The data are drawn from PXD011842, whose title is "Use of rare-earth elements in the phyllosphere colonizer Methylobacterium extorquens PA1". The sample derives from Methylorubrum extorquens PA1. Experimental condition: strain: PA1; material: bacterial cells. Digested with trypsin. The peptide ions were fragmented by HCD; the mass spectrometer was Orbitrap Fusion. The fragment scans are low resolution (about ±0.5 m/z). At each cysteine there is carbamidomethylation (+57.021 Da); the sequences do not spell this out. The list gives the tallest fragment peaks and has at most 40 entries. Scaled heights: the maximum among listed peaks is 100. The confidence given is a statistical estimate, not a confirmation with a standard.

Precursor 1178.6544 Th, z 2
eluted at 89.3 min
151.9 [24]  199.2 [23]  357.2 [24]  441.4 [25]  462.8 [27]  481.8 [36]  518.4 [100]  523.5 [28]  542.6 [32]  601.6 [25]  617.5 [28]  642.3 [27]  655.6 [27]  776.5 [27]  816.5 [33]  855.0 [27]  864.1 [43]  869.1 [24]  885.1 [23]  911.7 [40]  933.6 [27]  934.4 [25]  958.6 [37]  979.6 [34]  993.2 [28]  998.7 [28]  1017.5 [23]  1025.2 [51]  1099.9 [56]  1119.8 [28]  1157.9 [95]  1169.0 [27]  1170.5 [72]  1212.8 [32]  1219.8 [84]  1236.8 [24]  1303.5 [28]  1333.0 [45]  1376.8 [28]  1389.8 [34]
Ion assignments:
911.7  y9
1219.8  y12
1333.0  y13
1099.9  y22++
601.6  y12-H2O++
1119.8  b12-H2O
Call: SAPAEAATLLVIGHNPGLGDLALR
Match confidence: fairly confident, 90%
Modified residues: none | Chemical formula: C104H174N30O32 | Monoisotopic mass: 2355.2910 Da | Precursor mass error: +1.4 ppm | Explained intensity: 19% | Backbone bonds with an ion: 4 of 23 | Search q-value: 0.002 | Order taken from the database: S1-A2, P3-V11, G13-N15, P16-R24